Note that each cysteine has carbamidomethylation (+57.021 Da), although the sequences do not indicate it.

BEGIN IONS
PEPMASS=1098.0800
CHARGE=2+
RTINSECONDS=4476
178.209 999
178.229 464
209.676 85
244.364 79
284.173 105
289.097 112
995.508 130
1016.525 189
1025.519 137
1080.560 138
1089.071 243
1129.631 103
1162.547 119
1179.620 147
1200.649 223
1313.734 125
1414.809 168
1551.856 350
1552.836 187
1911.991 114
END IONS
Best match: CQLK(gg)HTIALWQFLSAHK (confidence 99%)
Molecular formula: C100H155N29O25S | Precursor error: -0.7 ppm | Intensity explained: 48% | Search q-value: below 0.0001 | Stretches of unproven order: C1-Q2, L3-K4, W10-A15, H16-K17
Assignments:
- y2, 284.173
- b2, 289.097
- b7, 995.508
- y8, 1016.525
- prec-H2O 2+, 1089.071
- y9, 1129.631
- b9, 1179.620
- y10, 1200.649
- y11, 1313.734
- y12, 1414.809
- y13, 1551.856
- b15, 1911.991

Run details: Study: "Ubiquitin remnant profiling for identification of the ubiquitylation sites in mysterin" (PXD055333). Taxon: Homo sapiens. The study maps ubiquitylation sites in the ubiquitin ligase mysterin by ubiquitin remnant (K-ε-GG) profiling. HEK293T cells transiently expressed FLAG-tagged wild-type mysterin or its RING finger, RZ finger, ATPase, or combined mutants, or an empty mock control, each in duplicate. Sample details: strain: HEK293T; material: cells; genotype: mysterin wild type overexpression; extract: K-ε-GG ubiquitin remnant peptide enrichment. Protein digestion was performed with trypsin. The instrument was Orbitrap Fusion Lumos, and the fragmentation method was HCD.